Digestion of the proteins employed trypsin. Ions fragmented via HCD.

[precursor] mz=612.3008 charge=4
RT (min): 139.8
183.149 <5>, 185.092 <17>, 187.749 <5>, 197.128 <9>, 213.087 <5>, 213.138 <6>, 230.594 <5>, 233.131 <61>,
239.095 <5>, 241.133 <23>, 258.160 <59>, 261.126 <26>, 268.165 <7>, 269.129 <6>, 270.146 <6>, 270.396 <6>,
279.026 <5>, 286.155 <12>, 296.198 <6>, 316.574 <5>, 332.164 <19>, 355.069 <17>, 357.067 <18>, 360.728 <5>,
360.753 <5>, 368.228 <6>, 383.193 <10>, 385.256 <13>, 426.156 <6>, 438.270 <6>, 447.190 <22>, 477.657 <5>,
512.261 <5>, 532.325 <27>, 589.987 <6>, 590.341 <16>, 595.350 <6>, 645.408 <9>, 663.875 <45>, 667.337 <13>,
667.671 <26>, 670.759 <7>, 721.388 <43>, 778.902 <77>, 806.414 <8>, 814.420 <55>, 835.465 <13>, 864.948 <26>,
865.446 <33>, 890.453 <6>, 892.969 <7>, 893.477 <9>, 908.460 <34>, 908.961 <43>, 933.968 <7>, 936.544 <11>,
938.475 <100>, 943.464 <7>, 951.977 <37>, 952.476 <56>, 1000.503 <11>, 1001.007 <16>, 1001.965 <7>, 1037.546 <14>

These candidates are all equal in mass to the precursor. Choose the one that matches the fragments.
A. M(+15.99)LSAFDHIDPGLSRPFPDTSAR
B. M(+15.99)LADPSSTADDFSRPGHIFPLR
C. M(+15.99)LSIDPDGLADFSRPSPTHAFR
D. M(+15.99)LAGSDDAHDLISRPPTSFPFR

B, sequence M(+15.99)LADPSSTADDFSRPGHIFPLR. Number of matched b and y ions: 2 for A, 17 for B, 1 for C and 2 for D.

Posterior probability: 0.99
Fragment assignments:
778.902  y13^2
233.131  a2
952.476  y17^2+i
814.420  y14^2
663.875  y11^2
721.388  y12^2
908.961  y16^2+i
951.977  y17^2
908.460  y16^2
865.446  y15^2+i
532.325  y4
667.671  y18^3+i
864.948  y15^2
261.126  b2
447.190  b4
332.164  b3
185.092  int(PS)
590.341  y10^2
1001.007  y18^2+i
385.256  y3
667.337  y18^3
1000.503  y18^2
936.544  y8
383.193  b4-64
197.128  b2-64
645.408  y5
943.464  y17-17^2
268.165  b3-64
368.228  y3-17
213.087  int(DP)